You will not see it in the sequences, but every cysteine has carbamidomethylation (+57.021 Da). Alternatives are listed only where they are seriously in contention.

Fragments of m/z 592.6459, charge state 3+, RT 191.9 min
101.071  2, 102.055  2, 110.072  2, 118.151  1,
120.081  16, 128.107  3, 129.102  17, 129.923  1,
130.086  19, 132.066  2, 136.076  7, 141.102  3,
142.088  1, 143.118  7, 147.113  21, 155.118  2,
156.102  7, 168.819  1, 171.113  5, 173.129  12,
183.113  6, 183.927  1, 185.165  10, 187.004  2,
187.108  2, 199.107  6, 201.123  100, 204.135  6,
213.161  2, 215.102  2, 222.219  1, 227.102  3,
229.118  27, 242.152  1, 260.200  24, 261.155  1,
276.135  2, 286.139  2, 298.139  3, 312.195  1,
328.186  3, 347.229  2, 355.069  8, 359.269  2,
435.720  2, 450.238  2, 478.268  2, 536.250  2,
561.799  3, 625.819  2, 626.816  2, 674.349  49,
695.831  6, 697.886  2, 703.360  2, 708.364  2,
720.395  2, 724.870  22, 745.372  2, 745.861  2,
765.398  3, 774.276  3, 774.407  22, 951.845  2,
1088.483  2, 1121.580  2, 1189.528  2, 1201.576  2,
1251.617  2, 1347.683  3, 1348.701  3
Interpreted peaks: 147.113: y1 +K; 260.200: y2 +L; 347.229: y3 +S; 478.268: y4 +M; 1121.580: y9; 625.819: y10 2+ +E; 1347.683: y11 +P; 674.349: y11 2+; 724.870: y12 2+ +T; 774.407: y13 2+ +V; 229.118: b2 +DI; 328.186: b3 +V; 129.102: y1-H2O; 130.086: y1-NH3; 765.398: y13-H2O 2+; 708.364: b7-H2O; 201.123: a2; 171.113: TP-CO internal; 185.165: IV-CO internal; 199.107: TP internal; 213.161: IV internal; 227.102: PE internal; 298.139: PEA internal; 102.055: Imm-E
Assignment: DIVTPEAWRVMMSLK
Certainty: very high
Alternatives: none
Formula: C79H130N20O22S2; Calculated monoisotopic mass: 1774.9110 Da; Precursor mass error: +2.7 ppm; Explained intensity: 70%; Backbone bonds with an ion: 9 of 14; Protein match: AT-rich interactive domain-containing protein 1B (ARID1B, Q8NFD5); Taxon: Homo sapiens; Measured neutral mass: 1774.916 Da; Residues whose order the peaks leave open: D1-I2, A7-M11

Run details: The sample material stems from Homo sapiens. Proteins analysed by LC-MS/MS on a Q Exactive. Sample conditions: method: Q Exactive, LC-MS/MS. The proteins were cleaved with trypsin. Frag. method: HCD.